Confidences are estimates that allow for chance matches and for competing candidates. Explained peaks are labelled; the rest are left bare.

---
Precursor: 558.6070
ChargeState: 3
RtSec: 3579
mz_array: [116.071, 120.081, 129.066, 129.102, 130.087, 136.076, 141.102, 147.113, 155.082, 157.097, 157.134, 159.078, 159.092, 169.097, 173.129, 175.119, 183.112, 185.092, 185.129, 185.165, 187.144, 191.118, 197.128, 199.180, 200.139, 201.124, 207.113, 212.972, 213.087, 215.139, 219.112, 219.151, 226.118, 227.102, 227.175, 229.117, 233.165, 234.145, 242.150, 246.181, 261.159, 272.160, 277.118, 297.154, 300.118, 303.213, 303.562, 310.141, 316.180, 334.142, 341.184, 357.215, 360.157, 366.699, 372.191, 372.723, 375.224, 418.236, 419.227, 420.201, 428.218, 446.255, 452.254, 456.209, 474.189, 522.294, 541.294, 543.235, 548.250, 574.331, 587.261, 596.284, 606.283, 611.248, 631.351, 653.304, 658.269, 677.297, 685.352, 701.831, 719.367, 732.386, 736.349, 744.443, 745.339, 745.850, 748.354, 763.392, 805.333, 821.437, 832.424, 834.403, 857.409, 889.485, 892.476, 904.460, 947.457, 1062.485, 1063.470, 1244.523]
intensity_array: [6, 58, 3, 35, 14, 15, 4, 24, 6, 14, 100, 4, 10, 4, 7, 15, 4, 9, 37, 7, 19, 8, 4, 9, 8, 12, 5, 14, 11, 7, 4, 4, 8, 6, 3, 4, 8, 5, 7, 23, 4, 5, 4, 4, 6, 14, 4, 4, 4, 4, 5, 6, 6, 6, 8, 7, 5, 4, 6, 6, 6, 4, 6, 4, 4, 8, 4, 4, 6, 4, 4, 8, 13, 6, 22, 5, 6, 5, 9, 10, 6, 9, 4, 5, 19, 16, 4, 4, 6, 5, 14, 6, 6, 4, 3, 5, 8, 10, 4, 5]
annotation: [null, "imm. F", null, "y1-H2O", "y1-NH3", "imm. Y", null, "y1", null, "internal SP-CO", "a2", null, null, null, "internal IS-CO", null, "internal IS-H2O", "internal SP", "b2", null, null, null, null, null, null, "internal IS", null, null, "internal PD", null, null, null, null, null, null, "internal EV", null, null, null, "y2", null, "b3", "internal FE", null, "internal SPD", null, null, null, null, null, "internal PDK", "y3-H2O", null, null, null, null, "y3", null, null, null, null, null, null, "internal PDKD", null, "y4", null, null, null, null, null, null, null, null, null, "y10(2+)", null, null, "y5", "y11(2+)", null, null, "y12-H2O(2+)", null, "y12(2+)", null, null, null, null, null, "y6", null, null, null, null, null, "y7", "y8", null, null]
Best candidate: AISPDKDN(deam)FYFEVK
Confidence: 99%
Modified residues: deamidation on N8; Calculated monoisotopic mass: 1672.7985 Da; Precursor mass error: +0.4 ppm; Backbone bonds with an ion: 11 of 13; Source protein: NAD(P) transhydrogenase, mitochondrial (NNT, P11024); Position in protein: 398-411; Species: Bos taurus; Neutral mass: 1672.799 Da

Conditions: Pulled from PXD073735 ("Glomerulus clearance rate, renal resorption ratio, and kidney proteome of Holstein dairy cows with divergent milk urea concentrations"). Material from Bos taurus was analysed. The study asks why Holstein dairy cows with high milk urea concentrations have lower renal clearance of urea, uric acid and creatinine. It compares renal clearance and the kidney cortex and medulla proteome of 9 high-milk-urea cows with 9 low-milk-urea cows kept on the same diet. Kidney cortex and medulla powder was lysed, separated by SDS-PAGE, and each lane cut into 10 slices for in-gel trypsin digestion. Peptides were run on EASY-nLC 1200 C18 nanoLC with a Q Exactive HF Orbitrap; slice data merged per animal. Peptides were generated by digestion with trypsin. Instrument used: Q Exactive HF.